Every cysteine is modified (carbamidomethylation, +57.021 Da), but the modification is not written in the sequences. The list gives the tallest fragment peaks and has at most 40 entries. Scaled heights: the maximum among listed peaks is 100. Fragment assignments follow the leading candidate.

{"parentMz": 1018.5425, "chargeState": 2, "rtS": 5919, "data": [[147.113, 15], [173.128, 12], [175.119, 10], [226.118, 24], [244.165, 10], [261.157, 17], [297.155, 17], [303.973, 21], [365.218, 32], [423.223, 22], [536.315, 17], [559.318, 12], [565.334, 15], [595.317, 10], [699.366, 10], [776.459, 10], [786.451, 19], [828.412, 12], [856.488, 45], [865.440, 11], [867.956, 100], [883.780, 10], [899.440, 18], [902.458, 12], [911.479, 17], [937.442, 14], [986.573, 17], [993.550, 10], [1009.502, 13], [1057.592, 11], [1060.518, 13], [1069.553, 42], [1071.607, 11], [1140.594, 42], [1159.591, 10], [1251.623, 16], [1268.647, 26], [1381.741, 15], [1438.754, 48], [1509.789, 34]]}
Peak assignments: 147.113: y1, 226.118: internal PQ, 261.157: internal LF, 297.155: internal PQA, 423.223: y3, 595.317: internal PQAGLQ, 699.366: y5, 828.412: y6, 867.956: y16²⁺, 899.440: y7, 902.458: y17-H2O²⁺, 911.479: y17²⁺, 1069.553: y9, 1140.594: y10, 1251.623: y11-NH3, 1268.647: y11, 1381.741: y12, 1438.754: y13, 1509.789: y14
Candidates, best first:
1. ITSPQAGLQAGLAEYLFEK: 0.99
Modifications: none
Formula: C93H146N22O29
Mass error: +3.8 ppm
Share of listed intensity explained: 61%
Bonds covered: 13 of 18
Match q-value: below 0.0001
Source protein: Ferritin (LOC107132075, A0ABI0NQL6)
Protein's organism: Bos taurus
Observed mass: 2035.070 Da
Residues whose order the peaks leave open: I1-T2, P4-Q5, G11-L12, Y15-L16, F17-E18

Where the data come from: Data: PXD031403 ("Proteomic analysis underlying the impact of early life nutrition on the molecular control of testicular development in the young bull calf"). Sample source (organism): Bos taurus. Sample details: material: testes parenchyma. Protease used: trypsin. Fragmentation was carried out by HCD, with Q Exactive as the instrument.